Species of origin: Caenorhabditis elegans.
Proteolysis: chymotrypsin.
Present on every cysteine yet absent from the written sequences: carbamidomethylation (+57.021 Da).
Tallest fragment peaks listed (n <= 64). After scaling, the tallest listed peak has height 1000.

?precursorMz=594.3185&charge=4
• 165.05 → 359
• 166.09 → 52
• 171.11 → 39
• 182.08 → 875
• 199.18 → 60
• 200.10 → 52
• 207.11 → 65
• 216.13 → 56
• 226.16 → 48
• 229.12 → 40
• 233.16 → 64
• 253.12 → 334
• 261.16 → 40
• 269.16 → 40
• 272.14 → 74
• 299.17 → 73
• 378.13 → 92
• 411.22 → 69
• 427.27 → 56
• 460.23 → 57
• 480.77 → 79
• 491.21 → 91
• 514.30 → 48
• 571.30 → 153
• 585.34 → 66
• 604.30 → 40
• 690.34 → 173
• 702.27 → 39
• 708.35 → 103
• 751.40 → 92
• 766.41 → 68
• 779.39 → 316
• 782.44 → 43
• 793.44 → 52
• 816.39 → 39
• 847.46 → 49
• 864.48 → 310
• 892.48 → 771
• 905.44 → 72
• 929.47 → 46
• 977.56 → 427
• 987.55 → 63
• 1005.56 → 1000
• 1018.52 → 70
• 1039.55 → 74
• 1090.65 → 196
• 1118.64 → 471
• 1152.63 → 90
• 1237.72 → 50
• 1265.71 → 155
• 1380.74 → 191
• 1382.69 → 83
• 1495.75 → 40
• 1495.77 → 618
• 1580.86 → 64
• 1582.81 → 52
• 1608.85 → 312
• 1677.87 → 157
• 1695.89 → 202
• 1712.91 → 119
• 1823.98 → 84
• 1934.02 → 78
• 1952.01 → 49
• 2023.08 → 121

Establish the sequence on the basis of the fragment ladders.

The neutral mass calculated from the precursor m/z 594.3185 and charge 4+ is 2373.245 Da.

y ladder (C-terminus first), start = water + proton (19.018):
y1 182.08: +163.06 = Y
y2 253.12: +71.04 = A
y? 766.41: +513.29 = unidentified residues
Gap between the last y ion and the whole peptide (MH+): 1607.84 = unidentified residues

b ladder, starting at 1.007 for a proton, read from the N-terminus:
b2 272.14: +271.13 = possibly D + R (order not shown)
b? 571.30: +299.16 = possibly L/I + W (order not shown)
b? 708.35: +137.05 = H
b? 779.39: +71.04 = A
b? 892.48: +113.09 = L/I
b? 1005.56: +113.08 = L/I
b? 1118.64: +113.08 = L/I
b? 1265.71: +147.07 = F
b? 1380.74: +115.03 = D
b? 1495.77: +115.03 = D
b? 1608.85: +113.08 = L/I
b? 1695.89: +87.04 = S
b? 1823.98: +128.09 = K
b? 2023.08: +199.10 = possibly A + Q (order not shown)
The gap from the last b ion to the whole peptide (MH+, less water) is 333.16, which corresponds to possibly F + W (order not shown)

From b 2023.08, y 253.12 and the neutral mass: 99.06 = V

Partial sequence: [gap 271.13][gap 299.16]HALLLFDDLSK[gap 199.10]VAY. L = Leu or Ile.

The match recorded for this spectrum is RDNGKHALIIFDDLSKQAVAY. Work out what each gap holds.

- RD: calculated 271.128, observed 271.13
- NGK: calculated 299.159, observed 299.16
- QA: calculated 199.096, observed 199.10
Calculated mass 2373.244 Da; observed 2373.245 Da.

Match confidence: confident
Assigned peaks: 171.11 = AV internal; 182.08 = y1; 200.10 = QA internal; 216.13 = SK internal; 229.12 = DL internal; 233.16 = IF-28 internal; 253.12 = y2; 261.16 = IF internal; 272.14 = b2; 299.17 = QAV internal; 378.13 = FDD internal; 427.27 = KQAV internal; 491.21 = IFDD internal; 571.30 = b5; 690.34 = b6-18; 708.35 = b6; 751.40 = a7; 766.41 = y7; 779.39 = b7; 864.48 = a8; 892.48 = b8; 977.56 = a9; 987.55 = b9-18; 1005.56 = b9; 1090.65 = a10; 1118.64 = b10; 1237.72 = a11; 1265.71 = b11; 1380.74 = b12; 1495.77 = b13; 1580.86 = a14; 1608.85 = b14; 1677.87 = b15-18; 1695.89 = b15; 1823.98 = b16; 1934.02 = b17-18; 2023.08 = b18